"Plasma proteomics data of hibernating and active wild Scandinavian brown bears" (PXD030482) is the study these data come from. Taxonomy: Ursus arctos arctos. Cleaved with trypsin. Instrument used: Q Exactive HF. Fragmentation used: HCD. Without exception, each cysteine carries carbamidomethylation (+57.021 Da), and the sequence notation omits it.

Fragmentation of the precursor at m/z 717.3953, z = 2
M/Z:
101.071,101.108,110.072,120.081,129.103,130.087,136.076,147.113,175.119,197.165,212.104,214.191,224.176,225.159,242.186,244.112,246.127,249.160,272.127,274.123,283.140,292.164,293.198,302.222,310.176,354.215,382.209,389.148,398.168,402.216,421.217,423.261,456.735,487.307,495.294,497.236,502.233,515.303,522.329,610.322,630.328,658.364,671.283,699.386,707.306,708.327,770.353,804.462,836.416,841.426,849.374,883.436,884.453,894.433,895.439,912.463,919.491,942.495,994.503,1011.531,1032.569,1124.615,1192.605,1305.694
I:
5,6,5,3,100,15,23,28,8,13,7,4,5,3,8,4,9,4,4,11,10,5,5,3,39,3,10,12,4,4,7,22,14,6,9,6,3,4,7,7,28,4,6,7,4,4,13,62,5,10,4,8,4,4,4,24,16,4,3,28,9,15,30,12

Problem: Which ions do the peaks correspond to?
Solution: 147.113 is y1 +K, 310.176 is y2 +Y, 423.261 is y3 +L, 522.329 is y4 +V, 804.462 is y7 +PNA, 919.491 is y8 +D, 1032.569 is y9 +L, 1192.605 is y10 +C, 1305.694 is y11 +I, 242.186 is b2 +KI, 402.216 is b3 +C, 515.303 is b4 +L, 630.328 is b5 +D, 841.426 is b7 +PN, 421.217 is b7²⁺, 912.463 is b8 +A, 456.735 is b8²⁺, 1011.531 is b9 +V, 1124.615 is b10 +L, 129.103 is y1-H2O, 130.087 is y1-NH3, 292.164 is y2-H2O, 224.176 is b2-H2O, 225.159 is b2-NH3, 895.439 is b8-NH3, 994.503 is b9-NH3, 101.108 is a1, 214.191 is a2, 487.307 is a4, 212.104 is internal-PN, 246.127 is internal-IC-CO, 274.123 is internal-IC, 283.140 is internal-PNA, 382.209 is internal-PNAV, 389.148 is internal-CLD, 398.168 is internal-DPNA, 495.294 is internal-PNAVL, 502.233 is internal-ICLD, 136.076 is immonium Y

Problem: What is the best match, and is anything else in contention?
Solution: KICLDPNAVLYK
Est. probability: 0.99

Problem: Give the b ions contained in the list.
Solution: b2, b3, b4, b5, b7, b8, b9 and b10.